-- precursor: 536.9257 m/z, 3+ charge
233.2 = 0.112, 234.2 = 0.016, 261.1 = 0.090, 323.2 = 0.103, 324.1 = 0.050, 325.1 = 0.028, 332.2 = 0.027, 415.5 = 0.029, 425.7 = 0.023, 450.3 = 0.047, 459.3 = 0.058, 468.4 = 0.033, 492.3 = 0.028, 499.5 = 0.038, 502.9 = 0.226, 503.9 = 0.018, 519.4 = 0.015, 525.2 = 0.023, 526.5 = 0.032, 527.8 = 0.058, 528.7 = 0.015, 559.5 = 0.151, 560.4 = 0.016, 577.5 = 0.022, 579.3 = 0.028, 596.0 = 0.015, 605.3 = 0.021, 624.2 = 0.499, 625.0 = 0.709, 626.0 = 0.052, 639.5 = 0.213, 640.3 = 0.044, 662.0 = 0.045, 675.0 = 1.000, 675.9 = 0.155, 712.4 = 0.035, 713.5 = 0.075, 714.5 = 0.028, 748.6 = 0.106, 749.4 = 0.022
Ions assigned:
502.9	y9²⁺
559.5	y10²⁺
639.5	y11²⁺
675.0	y12²⁺
748.6	y13²⁺
261.1	b2
332.2	b3
492.3	b4
605.3	b5
468.4	b8²⁺
233.2	a2
Matches:
#1 LFAC[Carbamidomethyl]ISSRPGQC[Carbamidomethyl]GR - secure, 99%
Calculated monoisotopic mass: 1607.7661 Da
Precursor mass error: -6.7 ppm
From protein: 40S ribosomal protein S8 (CHLRE_06g272800v5, A8HVQ1)
Taxon: Chlamydomonas reinhardtii
Measured neutral mass: 1607.755 Da

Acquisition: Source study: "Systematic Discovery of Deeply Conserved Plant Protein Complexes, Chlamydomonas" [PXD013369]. The biological source of the sample is Chlamydomonas reinhardtii. Enzyme used for proteolysis: trypsin. Expect fragment mass errors of up to 0.5 m/z.